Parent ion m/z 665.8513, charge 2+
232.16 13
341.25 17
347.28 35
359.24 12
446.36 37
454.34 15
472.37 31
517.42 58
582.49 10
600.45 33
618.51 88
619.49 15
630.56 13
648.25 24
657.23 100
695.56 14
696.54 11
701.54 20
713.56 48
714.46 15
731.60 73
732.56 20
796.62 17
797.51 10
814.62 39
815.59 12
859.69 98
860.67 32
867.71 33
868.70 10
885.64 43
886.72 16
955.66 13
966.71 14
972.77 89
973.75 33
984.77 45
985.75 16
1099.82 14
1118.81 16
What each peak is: [(347.28, "y3 +DGR"), (446.36, "y4 +V"), (517.42, "y5 +A"), (618.51, "y6 +T"), (731.60, "y7 +L"), (859.69, "y8 +Q"), (972.77, "y9 +L"), (359.24, "b4"), (472.37, "b5 +L"), (600.45, "b6 +Q"), (713.56, "b7 +L"), (814.62, "b8 +T"), (885.64, "b9 +A"), (984.77, "b10 +V"), (1099.82, "b11 +D"), (955.66, "y9-NH3"), (341.25, "b4-H2O"), (454.34, "b5-H2O"), (582.49, "b6-H2O"), (695.56, "b7-H2O"), (796.62, "b8-H2O"), (966.71, "b10-H2O"), (232.16, "a3 or y2"), (657.23, "precursor-H2O^2"), (619.49, "y6 isotope"), (714.46, "b7 isotope"), (732.56, "y7 isotope"), (797.51, "b8-H2O isotope"), (815.59, "b8 isotope"), (860.67, "y8 isotope"), (886.72, "b9 isotope"), (973.75, "y9 isotope"), (985.75, "b10 isotope")]
Putative peptide: DGSVLQLTAVDGR [very high, 99%]
Modifications: none; Elemental formula: C55H95N17O21; Calculated monoisotopic mass: 1329.6888 Da; Error: -0.6 ppm; Explained intensity: 90%; Bonds covered: 8 of 12; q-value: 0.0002; Protein's organism: Selaginella moellendorffii; Measured neutral mass: 1329.688 Da; Order not fixed by the main ion series: D1-V4, G12-R13

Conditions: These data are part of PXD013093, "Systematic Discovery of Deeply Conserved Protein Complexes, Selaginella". Species sampled: Selaginella moellendorffii. Proteins were proteolysed with trypsin. Acquisition was done on Orbitrap Fusion Lumos. Fragment masses are of low resolution, good to about 0.5 m/z.